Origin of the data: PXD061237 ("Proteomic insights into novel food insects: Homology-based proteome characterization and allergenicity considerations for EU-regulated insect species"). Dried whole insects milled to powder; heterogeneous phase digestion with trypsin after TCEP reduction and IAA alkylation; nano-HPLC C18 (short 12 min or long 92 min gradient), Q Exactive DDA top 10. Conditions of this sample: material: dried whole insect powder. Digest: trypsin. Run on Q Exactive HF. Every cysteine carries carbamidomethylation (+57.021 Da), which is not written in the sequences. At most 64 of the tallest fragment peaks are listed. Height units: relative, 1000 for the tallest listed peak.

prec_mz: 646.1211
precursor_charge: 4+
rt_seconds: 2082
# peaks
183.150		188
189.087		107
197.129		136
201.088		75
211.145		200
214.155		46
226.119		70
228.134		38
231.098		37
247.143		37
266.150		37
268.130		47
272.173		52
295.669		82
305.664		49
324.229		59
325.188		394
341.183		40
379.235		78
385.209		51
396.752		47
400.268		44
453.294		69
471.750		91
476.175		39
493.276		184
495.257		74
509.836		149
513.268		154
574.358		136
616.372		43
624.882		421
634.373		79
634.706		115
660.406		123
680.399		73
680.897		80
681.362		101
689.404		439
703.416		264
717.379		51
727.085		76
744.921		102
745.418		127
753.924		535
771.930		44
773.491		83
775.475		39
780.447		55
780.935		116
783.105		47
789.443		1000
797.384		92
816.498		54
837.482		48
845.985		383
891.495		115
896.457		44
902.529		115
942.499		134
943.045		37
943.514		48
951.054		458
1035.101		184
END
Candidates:
  TSPVQPAPLIAEETEIIHVRKPR (99%)
Modified residues: none; Elemental formula: C115H193N33O34; Theoretical neutral mass: 2580.4388 Da; Share of listed intensity explained: 81%; Backbone bonds with an ion: 16 of 22; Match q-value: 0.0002; Protein match: Vitellogenin B (A0A4Y5R7W2); Location: 598-620
Fragment ions:
183.15,internal-PL-28
189.09,b2
197.13,internal-PV
201.09,internal-AE
211.15,internal-PL
226.12,internal-QP
228.13,internal-VQ
231.10,internal-ET
266.15,internal-PAP
268.13,b3-18
272.17,y2
324.23,internal-PLI
325.19,internal-PVQ
379.24,internal-PAPL
385.21,b4
396.75,y6(2+)
400.27,y3
453.29,y7(2+)
493.28,internal-EIIH
495.26,b5-18
509.84,y8(2+)
513.27,b5
574.36,y9(2+)
616.37,y10-17(2+)
624.88,y10(2+)
634.37,y16(3+)
634.71,y16(3+) M+1
680.40,y11-18(2+)
680.90,y11-17(2+)
681.36,b7
689.40,y11(2+)
744.92,y12-18(2+)
745.42,y12-17(2+)
753.92,y12(2+)
775.48,y6-17
780.94,y13-17(2+)
789.44,y13(2+)
845.99,y14(2+)
891.50,b9
902.53,y15(2+)
951.05,y16(2+)
1035.10,y18(2+)